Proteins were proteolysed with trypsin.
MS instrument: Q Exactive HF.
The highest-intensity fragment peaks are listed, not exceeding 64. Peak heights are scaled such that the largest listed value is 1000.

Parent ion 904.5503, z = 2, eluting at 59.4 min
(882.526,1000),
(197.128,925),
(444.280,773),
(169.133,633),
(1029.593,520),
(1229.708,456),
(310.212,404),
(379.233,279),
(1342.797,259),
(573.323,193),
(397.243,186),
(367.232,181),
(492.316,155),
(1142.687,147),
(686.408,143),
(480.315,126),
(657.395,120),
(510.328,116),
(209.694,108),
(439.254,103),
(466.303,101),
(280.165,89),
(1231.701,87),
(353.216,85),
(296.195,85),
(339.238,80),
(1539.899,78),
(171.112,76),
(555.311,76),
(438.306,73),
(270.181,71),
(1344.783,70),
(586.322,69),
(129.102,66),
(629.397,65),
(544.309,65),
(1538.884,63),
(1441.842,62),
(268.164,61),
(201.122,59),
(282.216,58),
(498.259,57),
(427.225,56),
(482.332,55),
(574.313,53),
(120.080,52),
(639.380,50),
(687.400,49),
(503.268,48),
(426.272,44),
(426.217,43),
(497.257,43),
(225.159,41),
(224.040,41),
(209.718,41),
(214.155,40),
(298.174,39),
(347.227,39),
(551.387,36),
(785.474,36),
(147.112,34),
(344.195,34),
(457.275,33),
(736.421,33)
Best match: LGVPVISLFPVIEPSLK [99%]
Modifications: none
Chemical formula: C88H146N18O22
Calculated monoisotopic mass: 1807.0859 Da
Cleavages seen: 14 of 16
Order not shown by the fragments: L1-G2, S15-L16
Fragment annotation: imm. F at 120.080; y1-18 at 129.102; y1 at 147.112; int. VP-28 at 169.133; b2 at 171.112; int. VP at 197.128; int. IS at 201.122; b3 at 270.181; int. PSL-18 at 280.165; int. VPV at 296.195; int. PSL at 298.174; int. PVI at 310.212; a4 at 339.238; int. FPV at 344.195; y3 at 347.227; int. GVPV at 353.216; b4 at 367.232; int. PVIS at 397.243; y4-18 at 426.272; a5 at 438.306; int. PVIE at 439.254; y4 at 444.280; b5 at 466.303; int. PVISL at 510.328; y5-18 at 555.311; y5 at 573.323; int. PVISLF at 657.395; y6 at 686.408; y7 at 785.474; y8 at 882.526; y9 at 1029.593; y10 at 1142.687; y11 at 1229.708; y12 at 1342.797